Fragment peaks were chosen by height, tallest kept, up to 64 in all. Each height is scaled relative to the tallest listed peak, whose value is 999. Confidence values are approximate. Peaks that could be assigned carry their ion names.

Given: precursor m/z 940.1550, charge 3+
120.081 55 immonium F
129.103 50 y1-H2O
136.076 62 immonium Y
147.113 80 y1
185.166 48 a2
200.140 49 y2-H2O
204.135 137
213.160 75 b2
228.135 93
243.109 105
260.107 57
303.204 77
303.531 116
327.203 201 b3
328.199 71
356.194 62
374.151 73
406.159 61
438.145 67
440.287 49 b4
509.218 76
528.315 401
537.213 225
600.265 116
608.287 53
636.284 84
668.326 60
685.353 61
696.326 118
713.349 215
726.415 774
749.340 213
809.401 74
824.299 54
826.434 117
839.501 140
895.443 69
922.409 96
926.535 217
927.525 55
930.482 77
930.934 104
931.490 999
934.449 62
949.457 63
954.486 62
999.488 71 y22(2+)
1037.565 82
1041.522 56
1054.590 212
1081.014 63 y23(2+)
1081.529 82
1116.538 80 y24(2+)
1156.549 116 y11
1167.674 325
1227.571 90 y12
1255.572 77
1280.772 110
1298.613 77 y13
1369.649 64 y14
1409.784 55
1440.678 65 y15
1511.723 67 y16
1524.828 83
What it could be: {"VLNLFAYTGGATVAAAAAGAEVC[Carbamidomethyl]HVDAAK": 0.90}
Formula: C124H196N34O39S | Calculated mass: 2817.4120 Da | Intensity explained: 17% | Cleavages seen: 13 of 28 | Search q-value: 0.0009 | Protein: Class I SAM-dependent methyltransferase (KB449_11400, A0ABT6TFF1) | Residues: 119-147 | Observed mass: 2817.443 Da

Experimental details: Organism(s): Cohnella sp. The digestion used trypsin. The peptide ions were fragmented by HCD; the mass spectrometer was Q Exactive HF.